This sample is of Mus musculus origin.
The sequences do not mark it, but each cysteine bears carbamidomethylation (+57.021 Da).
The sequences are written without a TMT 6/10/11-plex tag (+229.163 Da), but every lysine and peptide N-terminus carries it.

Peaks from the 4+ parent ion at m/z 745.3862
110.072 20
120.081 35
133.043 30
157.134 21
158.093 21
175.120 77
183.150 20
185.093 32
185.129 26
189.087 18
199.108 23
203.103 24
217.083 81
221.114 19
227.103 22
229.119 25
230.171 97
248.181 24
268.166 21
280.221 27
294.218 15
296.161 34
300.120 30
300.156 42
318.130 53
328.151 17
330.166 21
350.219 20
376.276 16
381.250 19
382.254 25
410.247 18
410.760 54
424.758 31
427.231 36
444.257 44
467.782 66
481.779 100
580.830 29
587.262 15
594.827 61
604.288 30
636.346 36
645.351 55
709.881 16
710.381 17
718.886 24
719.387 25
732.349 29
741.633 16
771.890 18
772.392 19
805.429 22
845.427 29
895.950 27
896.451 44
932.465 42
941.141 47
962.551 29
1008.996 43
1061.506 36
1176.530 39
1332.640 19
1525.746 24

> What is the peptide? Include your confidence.
KTCNPETFPLRN(deam)ESLQCPTAR
How sure: firm

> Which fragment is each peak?
y(1) +R = 175.120; y(4) +PTA = 444.257; y(5) +C = 604.288; y(6) +Q = 732.349; y(7) +L = 845.427; y(8) +S = 932.465; y(9) +E = 1061.506; y(10) +N(deam) = 1176.530; y(11) +R = 1332.640; y(13) 2+ +PL = 771.890; y(15) 2+ +TF = 895.950; y(17) 2+ +PE = 1008.996; b(1) 2+ +K = 294.218; b(3) 2+ +TC = 424.758; b(4) +N = 962.551; b(4) 2+ = 481.779; b(6) 2+ +PE = 594.827; b(7) 2+ +T = 645.351; b(8) 2+ +F = 718.886; y(1)-NH3 = 158.093; y(4)-NH3 = 427.231; y(5)-NH3 = 587.262; y(13)-NH3 = 1525.746; b(7)-H2O 2+ = 636.346; b(8)-H2O 2+ = 709.881; internal-ES-CO = 189.087; internal-PT = 199.108; internal-ES = 217.083; internal-PE = 227.103; internal-PET = 328.151; internal-ESL = 330.166; imm(F) = 120.081; imm(C(cam)) = 133.043; intact tag = 230.171; b(8)-H2O 2+ iso1 = 710.381; b(8) 2+ iso1 = 719.387; y(13) 2+ iso1 = 772.392; y(15) 2+ iso1 = 896.451

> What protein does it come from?
Choline transporter-like protein 2 (Slc44a2, Q8BY89), residues 406 to 426.

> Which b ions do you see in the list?
b1, b3, b4, b6, b7 and b8.

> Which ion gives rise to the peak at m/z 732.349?
Ion y(6) is the peak at m/z 732.349: the last 6 residues (QCPTAR), charge 1+.

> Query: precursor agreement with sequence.
The m/z calculates to 745.3862, so the error is 0.0 ppm.